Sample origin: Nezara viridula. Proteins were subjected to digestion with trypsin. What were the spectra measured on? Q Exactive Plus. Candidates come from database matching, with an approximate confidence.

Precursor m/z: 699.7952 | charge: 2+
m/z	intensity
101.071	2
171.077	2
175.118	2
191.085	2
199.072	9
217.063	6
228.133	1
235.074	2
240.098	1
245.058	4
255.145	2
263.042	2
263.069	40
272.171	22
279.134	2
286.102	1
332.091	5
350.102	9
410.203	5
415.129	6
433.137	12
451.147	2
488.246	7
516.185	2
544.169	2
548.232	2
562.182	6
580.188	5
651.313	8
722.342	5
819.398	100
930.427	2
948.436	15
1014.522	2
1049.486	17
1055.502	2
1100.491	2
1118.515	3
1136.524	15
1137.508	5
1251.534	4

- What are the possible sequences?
  M(+15.99)DSTEPAYSEPR - 99%

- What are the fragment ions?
  175.118 -> y1; 199.072 -> b2-CH4SO; 235.074 -> a2; 245.058 -> b2-H2O; 255.145 -> y2-NH3; 263.069 -> b2; 272.171 -> y2; 286.102 -> b3-CH4SO; 332.091 -> b3-H2O; 350.102 -> b3; 410.203 -> y7++; 433.137 -> b4-H2O; 451.147 -> b4; 488.246 -> y4; 548.232 -> PAYSE internal; 562.182 -> b5-H2O; 580.188 -> b5; 651.313 -> y5; 722.342 -> y6; 819.398 -> y7; 930.427 -> y8-H2O; 948.436 -> y8; 1049.486 -> y9; 1118.515 -> y10-H2O; 1136.524 -> y10; 1251.534 -> y11

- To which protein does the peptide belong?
  Elongation factor 1-alpha (NEZAVI_LOCUS14427, A0A9P0HRN9), residues 155 to 166.

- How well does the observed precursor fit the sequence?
  The theoretical m/z is 699.7957, which gives an error of -0.8 ppm.

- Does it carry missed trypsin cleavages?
  There are none.

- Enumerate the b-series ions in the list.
  b2, b3, b4 and b5.